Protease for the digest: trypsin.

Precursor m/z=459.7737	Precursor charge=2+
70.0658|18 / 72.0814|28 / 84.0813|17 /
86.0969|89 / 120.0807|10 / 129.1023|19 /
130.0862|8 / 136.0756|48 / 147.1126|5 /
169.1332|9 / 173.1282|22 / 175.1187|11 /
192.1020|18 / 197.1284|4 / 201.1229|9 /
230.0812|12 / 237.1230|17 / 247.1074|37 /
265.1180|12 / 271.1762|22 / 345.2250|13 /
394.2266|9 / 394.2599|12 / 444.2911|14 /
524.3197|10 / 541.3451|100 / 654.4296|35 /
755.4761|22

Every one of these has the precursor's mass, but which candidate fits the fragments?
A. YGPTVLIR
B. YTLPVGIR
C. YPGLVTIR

Final answer: B, YTLPVGIR. Match counts for b and y ions: 2 for A, 8 for B and 2 for C.

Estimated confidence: firm
Identified fragments: 70.0658 Imm-P; 72.0814 Imm-V; 86.0969 Imm-L/I; 136.0756 Imm-Y; 169.1332 internal-PV-CO; 175.1187 y1+; 197.1284 internal-PV; 237.1230 a2+; 247.1074 b2-H2O+; 265.1180 b2+; 271.1762 y5++; 345.2250 y3+; 444.2911 y4+; 524.3197 y5-NH3+; 541.3451 y5+; 654.4296 y6+; 755.4761 y7+